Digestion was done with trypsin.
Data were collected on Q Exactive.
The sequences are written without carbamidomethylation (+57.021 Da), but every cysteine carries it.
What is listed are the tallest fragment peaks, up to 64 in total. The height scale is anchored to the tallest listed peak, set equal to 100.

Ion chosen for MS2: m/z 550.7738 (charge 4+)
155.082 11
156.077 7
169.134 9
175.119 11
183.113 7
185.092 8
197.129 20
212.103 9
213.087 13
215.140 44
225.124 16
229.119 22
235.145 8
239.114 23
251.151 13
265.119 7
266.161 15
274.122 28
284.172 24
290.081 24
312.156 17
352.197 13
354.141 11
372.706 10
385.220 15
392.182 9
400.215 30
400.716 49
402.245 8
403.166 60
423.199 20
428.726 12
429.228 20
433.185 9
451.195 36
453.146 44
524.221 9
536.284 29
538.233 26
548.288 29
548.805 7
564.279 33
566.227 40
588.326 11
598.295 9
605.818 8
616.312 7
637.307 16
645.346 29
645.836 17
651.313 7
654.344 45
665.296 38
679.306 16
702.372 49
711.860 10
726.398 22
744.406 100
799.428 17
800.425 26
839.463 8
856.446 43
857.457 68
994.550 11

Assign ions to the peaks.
{"y2 +HK": 284.172, "y3 +T": 385.220, "y4 +Y": 548.288, "y6 +PV": 744.406, "y6^2": 372.706, "y8 +HL": 994.550, "y10^2 +DT": 605.818, "y11^2 +P": 654.344, "y12^2 +D": 711.860, "b2 +IC": 274.122, "b3 +E": 403.166, "b4 +Y": 566.227, "b5 +V": 665.296, "y2-H2O": 266.161, "y6-H2O": 726.398, "y11-H2O^2": 645.346, "y11-NH3^2": 645.836, "a4": 538.233, "a5": 637.307, "int. THL": 352.197, "int. DTH": 354.141, "int. EYV": 392.182, "int. PDTH": 451.195, "int. CEY": 453.146, "int. PDTHL": 564.279}

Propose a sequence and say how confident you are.
ICEYVIDPDTHLPVYTHK, probability 99%

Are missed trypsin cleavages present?
No, none.

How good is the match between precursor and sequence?
The m/z calculates to 550.7740, so the error is -0.4 ppm.

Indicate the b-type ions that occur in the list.
b2, b3, b4 and b5.